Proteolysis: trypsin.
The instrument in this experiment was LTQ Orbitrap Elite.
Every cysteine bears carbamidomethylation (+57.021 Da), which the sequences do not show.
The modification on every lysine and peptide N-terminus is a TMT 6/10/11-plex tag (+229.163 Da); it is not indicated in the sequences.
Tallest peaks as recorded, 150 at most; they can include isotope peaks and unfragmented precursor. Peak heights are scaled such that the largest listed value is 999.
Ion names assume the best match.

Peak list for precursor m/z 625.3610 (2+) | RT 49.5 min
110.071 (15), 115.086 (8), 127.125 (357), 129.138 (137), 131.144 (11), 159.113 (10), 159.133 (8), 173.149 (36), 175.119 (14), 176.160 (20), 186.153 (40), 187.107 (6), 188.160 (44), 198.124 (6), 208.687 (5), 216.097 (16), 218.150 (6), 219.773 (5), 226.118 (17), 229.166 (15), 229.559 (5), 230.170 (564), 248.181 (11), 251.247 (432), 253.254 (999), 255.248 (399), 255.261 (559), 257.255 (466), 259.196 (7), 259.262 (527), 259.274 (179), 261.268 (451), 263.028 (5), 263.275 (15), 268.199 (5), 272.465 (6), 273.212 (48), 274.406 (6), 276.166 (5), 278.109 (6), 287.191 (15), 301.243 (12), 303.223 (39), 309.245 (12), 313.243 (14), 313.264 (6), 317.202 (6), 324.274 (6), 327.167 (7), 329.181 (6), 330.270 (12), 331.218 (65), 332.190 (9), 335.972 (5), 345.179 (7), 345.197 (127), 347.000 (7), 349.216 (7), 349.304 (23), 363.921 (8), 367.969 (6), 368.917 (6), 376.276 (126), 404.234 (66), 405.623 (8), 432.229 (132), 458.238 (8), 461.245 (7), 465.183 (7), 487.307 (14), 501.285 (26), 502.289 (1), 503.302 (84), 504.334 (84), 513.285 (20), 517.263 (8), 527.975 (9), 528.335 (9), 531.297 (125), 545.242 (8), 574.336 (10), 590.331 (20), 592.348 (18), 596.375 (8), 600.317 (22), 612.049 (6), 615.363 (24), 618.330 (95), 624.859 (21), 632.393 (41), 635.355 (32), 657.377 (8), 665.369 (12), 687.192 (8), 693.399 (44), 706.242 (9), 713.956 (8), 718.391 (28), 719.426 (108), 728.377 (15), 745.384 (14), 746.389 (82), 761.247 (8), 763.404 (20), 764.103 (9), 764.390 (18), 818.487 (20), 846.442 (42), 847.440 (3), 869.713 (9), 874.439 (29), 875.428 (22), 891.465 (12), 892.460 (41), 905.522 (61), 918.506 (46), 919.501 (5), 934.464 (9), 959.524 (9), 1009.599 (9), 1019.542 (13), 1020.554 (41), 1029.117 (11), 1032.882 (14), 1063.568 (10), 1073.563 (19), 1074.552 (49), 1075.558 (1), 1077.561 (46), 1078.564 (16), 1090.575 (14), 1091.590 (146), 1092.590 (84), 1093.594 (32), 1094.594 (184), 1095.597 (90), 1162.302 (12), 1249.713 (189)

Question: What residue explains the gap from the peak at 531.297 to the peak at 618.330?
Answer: Taking the difference yields 87.033, in agreement with serine (S), residue mass 87.032.

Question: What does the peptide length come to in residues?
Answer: The peptide has 7 residues.

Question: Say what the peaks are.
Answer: 127.13: reporter, 129.14: reporter, 131.14: reporter, 230.17: intact tag, 317.20: a1+, 345.20: b1+, 376.28: y1+, 404.23: a2+, 432.23: b2+, 487.31: y2-NH3+, 503.30: a3+, 504.33: y2+, 513.29: b3-H2O+, 531.30: b3+, 590.33: a4+, 600.32: b4-H2O+, 615.36: y3-NH3+, 618.33: b4+, 632.39: y3+, 718.39: a5+, 719.43: y4+, 728.38: b5-H2O+, 746.39: b5+, 818.49: y5+, 874.44: b6+, 905.52: y6+, 1249.71: parent+

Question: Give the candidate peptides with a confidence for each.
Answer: DSVSQQK (confidence 0.99)

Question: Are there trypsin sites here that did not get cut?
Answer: Missed cleavages: none.

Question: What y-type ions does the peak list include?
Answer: y1, y2, y3, y4, y5 and y6.

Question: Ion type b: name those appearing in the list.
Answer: b1, b2, b3, b4, b5 and b6.